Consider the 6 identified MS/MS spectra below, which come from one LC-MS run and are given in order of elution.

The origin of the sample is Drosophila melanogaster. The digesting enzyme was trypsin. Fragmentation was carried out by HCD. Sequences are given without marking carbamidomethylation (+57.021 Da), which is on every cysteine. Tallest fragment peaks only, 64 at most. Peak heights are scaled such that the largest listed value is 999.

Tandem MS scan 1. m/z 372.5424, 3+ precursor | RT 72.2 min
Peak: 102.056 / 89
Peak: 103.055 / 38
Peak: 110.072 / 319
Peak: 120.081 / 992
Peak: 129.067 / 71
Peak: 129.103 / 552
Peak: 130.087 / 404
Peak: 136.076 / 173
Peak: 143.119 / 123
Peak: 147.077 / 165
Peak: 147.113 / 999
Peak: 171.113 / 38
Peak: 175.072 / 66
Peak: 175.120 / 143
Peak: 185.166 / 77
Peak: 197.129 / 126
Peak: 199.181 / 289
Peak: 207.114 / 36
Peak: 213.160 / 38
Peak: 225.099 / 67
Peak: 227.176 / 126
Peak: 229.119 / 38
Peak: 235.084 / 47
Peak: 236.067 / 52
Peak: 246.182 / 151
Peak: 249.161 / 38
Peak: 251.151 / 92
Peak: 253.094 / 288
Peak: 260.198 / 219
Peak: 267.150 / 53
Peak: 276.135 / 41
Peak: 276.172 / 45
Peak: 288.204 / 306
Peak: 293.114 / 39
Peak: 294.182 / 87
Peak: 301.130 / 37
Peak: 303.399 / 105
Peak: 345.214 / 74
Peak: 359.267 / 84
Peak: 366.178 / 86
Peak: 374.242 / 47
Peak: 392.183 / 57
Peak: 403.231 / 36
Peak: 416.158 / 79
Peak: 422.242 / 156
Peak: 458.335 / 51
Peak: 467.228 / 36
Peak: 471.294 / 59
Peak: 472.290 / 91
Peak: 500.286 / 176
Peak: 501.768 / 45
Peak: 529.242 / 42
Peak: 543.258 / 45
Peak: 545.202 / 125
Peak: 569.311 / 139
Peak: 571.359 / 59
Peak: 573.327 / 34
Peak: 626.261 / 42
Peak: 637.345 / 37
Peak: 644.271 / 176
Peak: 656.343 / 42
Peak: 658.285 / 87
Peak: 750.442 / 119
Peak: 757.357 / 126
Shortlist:
  IDHYEVLVK - almost certain
Calculated mass: 1114.6023 Da
Intensity explained: 42%
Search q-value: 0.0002
Residues the ladder does not order: none
Fragment annotation:
102.056,imm. E
110.072,imm. H
129.103,y_1-H2O
130.087,y_1-NH3
136.076,imm. Y
147.113,y_1
229.119,b_2
246.182,y_2
359.267,y_3
366.178,b_3
392.183,internal YEV
416.158,internal DHY
458.335,y_4
501.768,y_8++
529.242,b_4
545.202,internal DHYE
658.285,b_5
750.442,y_6
757.357,b_6

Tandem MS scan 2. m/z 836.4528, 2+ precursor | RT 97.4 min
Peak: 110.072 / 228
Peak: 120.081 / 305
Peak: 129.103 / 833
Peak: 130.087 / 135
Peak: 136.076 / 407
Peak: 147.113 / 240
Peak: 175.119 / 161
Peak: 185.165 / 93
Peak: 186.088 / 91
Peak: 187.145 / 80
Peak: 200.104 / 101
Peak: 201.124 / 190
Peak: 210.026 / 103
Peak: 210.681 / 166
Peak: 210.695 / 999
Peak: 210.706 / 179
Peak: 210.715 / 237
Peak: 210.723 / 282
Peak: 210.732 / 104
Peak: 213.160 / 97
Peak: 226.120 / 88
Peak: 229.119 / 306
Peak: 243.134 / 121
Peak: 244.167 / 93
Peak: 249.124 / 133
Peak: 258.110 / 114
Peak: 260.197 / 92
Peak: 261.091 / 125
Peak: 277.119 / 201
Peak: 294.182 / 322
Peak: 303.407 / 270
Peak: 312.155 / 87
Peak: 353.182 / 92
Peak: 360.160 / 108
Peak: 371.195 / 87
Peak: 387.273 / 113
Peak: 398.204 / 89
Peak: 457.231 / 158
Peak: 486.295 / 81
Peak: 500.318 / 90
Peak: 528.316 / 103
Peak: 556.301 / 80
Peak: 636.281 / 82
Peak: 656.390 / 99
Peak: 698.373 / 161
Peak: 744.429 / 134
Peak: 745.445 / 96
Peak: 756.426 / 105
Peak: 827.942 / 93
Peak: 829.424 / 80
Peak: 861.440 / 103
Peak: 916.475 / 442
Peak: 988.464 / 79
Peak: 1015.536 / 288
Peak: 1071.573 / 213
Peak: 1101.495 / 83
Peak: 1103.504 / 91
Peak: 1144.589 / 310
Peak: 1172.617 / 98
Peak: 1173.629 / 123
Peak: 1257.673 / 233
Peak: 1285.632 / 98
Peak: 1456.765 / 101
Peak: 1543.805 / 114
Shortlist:
  KSAQLEVGDEIDVIR - almost certain
Calculated mass: 1670.8839 Da
Intensity explained: 25%
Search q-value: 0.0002
Residues the ladder does not order: A3-Q4, G8-D9, E10-D12, V13-I14
Fragment annotation:
175.119,y_1
353.182,internal QLE-H2O
371.195,internal QLE
387.273,y_3
398.204,b_4-NH3
457.231,internal EIDV
500.318,a_5
528.316,b_5
744.429,y_6
756.426,b_7
827.942,p-NH3++
916.475,y_8
1015.536,y_9
1144.589,y_10
1257.673,y_11
1285.632,b_12
1456.765,y_13
1543.805,y_14

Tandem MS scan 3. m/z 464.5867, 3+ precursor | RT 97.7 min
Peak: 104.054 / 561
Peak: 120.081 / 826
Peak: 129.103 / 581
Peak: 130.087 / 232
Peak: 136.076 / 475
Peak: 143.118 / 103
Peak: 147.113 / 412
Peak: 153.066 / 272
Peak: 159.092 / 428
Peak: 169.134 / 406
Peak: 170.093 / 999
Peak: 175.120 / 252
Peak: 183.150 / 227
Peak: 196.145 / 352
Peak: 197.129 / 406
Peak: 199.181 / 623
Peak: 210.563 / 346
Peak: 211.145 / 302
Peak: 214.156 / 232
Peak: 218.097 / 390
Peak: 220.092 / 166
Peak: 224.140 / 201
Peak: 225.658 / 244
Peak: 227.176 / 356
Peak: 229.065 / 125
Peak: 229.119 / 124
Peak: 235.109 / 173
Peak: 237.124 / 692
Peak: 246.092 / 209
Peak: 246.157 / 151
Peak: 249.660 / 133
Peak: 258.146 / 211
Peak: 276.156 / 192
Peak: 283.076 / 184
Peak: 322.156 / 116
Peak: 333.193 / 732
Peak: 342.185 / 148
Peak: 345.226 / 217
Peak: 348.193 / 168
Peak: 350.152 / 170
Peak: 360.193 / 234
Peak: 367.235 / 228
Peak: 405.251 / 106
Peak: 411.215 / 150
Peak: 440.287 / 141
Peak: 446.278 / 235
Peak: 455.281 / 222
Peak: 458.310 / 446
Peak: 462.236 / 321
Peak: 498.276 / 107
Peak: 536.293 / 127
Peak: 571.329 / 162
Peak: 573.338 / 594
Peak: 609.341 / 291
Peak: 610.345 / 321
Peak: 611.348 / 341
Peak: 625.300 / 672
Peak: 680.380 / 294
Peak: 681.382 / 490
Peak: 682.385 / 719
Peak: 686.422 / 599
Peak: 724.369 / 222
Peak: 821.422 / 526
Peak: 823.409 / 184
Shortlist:
  TKPLMPVYWEK - almost certain
Calculated mass: 1390.7319 Da
Intensity explained: 27%
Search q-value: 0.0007
Residues the ladder does not order: T1-L4
Fragment annotation:
104.054,imm. M
129.103,y_1-H2O
130.087,y_1-NH3
136.076,imm. Y
147.113,y_1
159.092,imm. W
258.146,y_2-H2O
276.156,y_2
342.185,internal PLM
360.193,internal PVY
411.215,y_6++
440.287,b_4
462.236,y_3
571.329,b_5
625.300,y_4
724.369,y_5
821.422,y_6
Probably mixed in: QLLDIVAR/2 at m/z 464.29, with y_1 175.120, y_2 246.157, y_3 345.226, y_4 458.310, y_5 573.338, y_6 686.422

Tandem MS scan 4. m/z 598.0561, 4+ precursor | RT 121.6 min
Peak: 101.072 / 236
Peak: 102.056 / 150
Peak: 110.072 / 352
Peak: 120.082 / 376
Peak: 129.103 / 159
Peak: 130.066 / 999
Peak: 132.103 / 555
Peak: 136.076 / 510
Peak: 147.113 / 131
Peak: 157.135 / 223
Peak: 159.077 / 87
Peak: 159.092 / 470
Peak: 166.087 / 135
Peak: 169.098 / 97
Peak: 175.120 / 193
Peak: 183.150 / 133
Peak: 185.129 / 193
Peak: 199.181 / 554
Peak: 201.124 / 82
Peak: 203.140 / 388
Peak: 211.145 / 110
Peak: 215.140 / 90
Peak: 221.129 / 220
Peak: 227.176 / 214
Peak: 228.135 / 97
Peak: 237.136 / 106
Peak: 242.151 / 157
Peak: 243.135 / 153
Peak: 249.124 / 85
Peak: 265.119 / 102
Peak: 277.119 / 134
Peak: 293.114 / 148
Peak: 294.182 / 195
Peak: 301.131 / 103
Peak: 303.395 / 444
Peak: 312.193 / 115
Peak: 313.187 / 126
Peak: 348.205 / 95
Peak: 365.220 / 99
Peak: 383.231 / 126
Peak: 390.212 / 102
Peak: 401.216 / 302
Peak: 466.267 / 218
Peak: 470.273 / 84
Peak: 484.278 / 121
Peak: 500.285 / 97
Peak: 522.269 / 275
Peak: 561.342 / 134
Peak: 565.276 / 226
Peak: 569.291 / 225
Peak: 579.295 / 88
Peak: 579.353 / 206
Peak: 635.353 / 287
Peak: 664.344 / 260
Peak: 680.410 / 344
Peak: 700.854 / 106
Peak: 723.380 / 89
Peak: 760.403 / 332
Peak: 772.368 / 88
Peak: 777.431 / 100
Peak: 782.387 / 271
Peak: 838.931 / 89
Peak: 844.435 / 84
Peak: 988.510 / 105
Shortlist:
  HQLDAVLIENMHDIPYVPER - highly likely
Calculated mass: 2388.1896 Da
Intensity explained: 22%
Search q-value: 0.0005
Residues the ladder does not order: H1-A5, I8-H12, D13-I14, P15-Y16, P18-E19
Fragment annotation:
101.072,imm. Q
102.056,imm. E
110.072,imm. H
136.076,imm. Y
175.120,y_1
401.216,y_3
500.285,y_4
565.276,b_5
664.344,b_6
760.403,y_6
777.431,b_7
988.510,y_8

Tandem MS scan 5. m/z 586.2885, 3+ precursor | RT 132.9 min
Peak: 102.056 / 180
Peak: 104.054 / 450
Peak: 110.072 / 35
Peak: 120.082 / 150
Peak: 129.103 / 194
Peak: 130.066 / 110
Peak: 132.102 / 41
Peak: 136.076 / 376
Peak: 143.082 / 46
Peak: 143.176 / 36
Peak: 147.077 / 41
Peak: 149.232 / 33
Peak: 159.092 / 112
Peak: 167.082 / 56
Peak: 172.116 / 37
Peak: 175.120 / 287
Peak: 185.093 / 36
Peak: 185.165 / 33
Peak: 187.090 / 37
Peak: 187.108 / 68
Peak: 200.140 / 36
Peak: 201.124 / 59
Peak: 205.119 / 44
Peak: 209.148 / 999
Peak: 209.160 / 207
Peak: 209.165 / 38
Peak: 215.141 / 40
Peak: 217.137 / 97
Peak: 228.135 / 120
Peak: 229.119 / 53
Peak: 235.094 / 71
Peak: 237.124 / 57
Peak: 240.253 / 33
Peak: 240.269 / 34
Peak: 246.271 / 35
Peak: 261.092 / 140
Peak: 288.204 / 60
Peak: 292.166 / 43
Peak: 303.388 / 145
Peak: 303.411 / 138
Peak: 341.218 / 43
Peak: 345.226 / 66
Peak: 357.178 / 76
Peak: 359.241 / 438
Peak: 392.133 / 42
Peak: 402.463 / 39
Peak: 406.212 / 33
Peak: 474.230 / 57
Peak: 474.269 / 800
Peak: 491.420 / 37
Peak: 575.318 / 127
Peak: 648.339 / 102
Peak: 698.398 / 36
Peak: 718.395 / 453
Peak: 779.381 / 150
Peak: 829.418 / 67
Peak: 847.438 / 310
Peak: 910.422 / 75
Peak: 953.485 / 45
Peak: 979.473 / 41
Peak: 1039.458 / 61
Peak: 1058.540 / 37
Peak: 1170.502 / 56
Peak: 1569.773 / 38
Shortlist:
  YKNLEMMEMIDALR - almost certain
Calculated mass: 1755.8358 Da
Intensity explained: 56%
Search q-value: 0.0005
Residues the ladder does not order: Y1-K2, L4-E5
Fragment annotation:
102.056,imm. E
104.054,imm. M
136.076,imm. Y
175.120,y_1
200.140,internal NL-CO
201.124,internal ID-CO
228.135,internal NL
229.119,internal ID
261.092,internal EM
288.204,y_2
292.166,b_2
357.178,internal NLE
359.241,y_3
392.133,internal EMM
406.212,b_3
474.269,y_4
648.339,b_5
718.395,y_6
779.381,b_6
829.418,y_7-H2O
847.438,y_7
910.422,b_7
1039.458,b_8
1170.502,b_9

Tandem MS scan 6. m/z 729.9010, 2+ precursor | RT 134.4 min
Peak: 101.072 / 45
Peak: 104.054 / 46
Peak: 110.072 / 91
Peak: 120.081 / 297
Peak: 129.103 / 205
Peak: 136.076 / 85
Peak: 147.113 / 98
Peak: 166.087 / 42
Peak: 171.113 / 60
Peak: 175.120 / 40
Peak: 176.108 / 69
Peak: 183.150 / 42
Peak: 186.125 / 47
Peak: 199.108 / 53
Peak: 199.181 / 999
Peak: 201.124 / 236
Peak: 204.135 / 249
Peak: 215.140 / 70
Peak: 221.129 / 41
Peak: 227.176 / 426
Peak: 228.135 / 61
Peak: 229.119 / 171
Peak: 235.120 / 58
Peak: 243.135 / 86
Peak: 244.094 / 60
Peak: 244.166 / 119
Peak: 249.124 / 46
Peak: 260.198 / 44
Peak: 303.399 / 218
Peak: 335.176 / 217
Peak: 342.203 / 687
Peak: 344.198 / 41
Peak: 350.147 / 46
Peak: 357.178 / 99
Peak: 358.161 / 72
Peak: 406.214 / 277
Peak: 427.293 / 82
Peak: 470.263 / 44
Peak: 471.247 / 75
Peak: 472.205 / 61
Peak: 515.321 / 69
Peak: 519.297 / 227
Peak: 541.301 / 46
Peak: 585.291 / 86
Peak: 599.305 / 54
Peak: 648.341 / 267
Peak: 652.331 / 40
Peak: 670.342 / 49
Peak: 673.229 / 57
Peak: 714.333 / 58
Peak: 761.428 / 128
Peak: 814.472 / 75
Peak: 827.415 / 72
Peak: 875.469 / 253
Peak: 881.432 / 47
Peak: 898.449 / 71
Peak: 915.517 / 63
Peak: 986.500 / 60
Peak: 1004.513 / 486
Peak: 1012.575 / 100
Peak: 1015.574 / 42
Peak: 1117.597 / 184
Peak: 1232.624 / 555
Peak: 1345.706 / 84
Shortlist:
  ILDIENIELAMGK - almost certain
Calculated mass: 1457.7800 Da
Intensity explained: 73%
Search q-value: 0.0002
Residues the ladder does not order: none
Fragment annotation:
104.054,imm. M
129.103,y_1-H2O
147.113,y_1
186.125,y_2-H2O
199.181,a_2
201.124,internal LD-CO
204.135,y_2
215.140,internal IE-CO
227.176,b_2
228.135,internal NI
229.119,internal LD
243.135,internal IE
244.094,internal EN
335.176,y_3
342.203,b_3
357.178,internal IEN
358.161,internal DIE
406.214,y_4
470.263,internal IENI
471.247,internal LDIE
472.205,internal DIEN
519.297,y_5
648.341,y_6
761.428,y_7
875.469,y_8
986.500,y_9-H2O
1004.513,y_9
1117.597,y_10
1232.624,y_11
1345.706,y_12